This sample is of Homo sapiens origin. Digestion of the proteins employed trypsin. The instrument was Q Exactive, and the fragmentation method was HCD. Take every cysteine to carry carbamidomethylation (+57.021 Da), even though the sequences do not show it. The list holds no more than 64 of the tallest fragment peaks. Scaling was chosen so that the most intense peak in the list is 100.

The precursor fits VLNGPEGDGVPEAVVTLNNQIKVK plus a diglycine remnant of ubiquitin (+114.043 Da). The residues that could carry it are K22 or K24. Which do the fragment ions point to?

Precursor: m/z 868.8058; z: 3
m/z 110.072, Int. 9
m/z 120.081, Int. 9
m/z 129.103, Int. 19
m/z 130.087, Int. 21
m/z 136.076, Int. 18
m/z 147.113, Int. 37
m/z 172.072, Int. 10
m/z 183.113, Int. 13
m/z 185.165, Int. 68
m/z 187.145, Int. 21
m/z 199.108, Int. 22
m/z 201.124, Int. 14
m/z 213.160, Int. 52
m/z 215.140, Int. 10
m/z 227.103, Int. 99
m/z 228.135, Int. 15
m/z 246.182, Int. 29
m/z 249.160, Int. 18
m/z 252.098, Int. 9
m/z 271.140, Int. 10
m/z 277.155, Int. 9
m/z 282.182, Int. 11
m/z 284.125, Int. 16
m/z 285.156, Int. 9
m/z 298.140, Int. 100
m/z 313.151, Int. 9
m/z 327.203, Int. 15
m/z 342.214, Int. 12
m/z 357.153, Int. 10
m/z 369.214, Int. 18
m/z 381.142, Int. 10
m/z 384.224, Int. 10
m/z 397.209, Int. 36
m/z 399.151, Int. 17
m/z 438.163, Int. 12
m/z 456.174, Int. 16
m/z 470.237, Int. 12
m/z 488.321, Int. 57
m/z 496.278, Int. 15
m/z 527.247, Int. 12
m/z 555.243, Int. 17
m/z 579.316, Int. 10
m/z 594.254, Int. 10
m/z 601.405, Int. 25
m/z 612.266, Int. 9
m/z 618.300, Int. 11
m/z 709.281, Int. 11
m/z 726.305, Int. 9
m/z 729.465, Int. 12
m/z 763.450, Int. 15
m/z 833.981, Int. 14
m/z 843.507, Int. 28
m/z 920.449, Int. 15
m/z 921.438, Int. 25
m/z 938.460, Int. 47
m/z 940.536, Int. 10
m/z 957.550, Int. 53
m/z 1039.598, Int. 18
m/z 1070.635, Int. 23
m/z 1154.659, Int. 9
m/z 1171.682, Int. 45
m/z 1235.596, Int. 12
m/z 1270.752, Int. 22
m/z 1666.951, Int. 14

Position of the modification: K22. Written out: VLNGPEGDGVPEAVVTLNNQIK(+114.04)VK. The assignment to K22 agrees with y1 at 147.113 and y2 at 246.182, while the assignment to K24 does not.

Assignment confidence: 0.99
Fragment annotation: 129.103 is y1-H2O; 130.087 is y1-NH3; 147.113 is y1; 172.072 is NG internal; 183.113 is VT-H2O internal; 185.165 is a2; 187.145 is TL-CO internal; 199.108 is PE-CO internal; 201.124 is VT internal; 213.160 is b2; 215.140 is TL internal; 227.103 is PE internal; 228.135 is LN internal; 246.182 is y2; 284.125 is GPE internal; 285.156 is LNG internal; 298.140 is PEA internal; 327.203 is b3; 342.214 is K(+114.04)V internal; 357.153 is NNQ internal; 384.224 is b4; 397.209 is VPEA internal; 399.151 is PEGD internal; 456.174 is PEGDG internal; 470.237 is LNNQ internal; 488.321 is y3; 496.278 is PEAVV internal; 555.243 is PEGDGV internal; 601.405 is y4; 729.465 is y5; 833.981 is y14(2+); 843.507 is y6; 920.449 is b10-H2O; 921.438 is b10-NH3; 938.460 is b10; 957.550 is y7; 1070.635 is y8; 1154.659 is y9-NH3; 1171.682 is y9; 1235.596 is b13; 1270.752 is y10; 1666.951 is y14